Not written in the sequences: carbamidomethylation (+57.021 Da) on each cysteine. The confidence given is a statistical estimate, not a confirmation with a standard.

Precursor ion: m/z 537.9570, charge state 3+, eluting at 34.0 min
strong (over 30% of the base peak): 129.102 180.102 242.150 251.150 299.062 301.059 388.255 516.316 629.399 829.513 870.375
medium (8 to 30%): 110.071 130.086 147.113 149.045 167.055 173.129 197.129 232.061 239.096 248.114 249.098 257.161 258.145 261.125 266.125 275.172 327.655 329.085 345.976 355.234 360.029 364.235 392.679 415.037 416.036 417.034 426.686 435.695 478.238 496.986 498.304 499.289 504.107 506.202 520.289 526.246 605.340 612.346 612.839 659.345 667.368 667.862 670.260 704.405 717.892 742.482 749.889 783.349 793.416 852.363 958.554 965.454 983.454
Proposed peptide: LM[+15.9949]QHQESIIQLQK (confident, 99%)
Mods: oxidation on M2 | Monoisotopic mass: 1610.8450 Da | Precursor mass error: +2.6 ppm | Protein match: Protein phosphatase Slingshot homolog 1 (SSH1, Q8WYL5) | Location: 806-818 | Organism: Homo sapiens | Observed mass: 1610.849 Da
Ion assignments: Imm-H at 110.071; y1-H2O at 129.102; y1-NH3 at 130.086; y1 at 147.113; b2-CH4SO at 197.129; int IQ at 242.150; y2-H2O at 257.161; y2-NH3 at 258.145; b2 at 261.125; int QH at 266.125; y2 at 275.172; b5 2+ at 327.655; int IIQ at 355.234; y3 at 388.255; b7-H2O 2+ at 426.686; b7 2+ at 435.695; y4-H2O at 498.304; y4-NH3 at 499.289; y4 at 516.316; b4 at 526.246; y10 2+ at 612.346; y5 at 629.399; y11-H2O 2+ at 667.368; y11-NH3 2+ at 667.862; y12-CH4SO 2+ at 717.892; y6 at 742.482; y12 2+ at 749.889; b6 at 783.349; y7 at 829.513; b7-H2O at 852.363; b7 at 870.375; y8 at 958.554; b8-H2O at 965.454; b8 at 983.454

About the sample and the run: Source species: Homo sapiens. Fragmentation: HCD.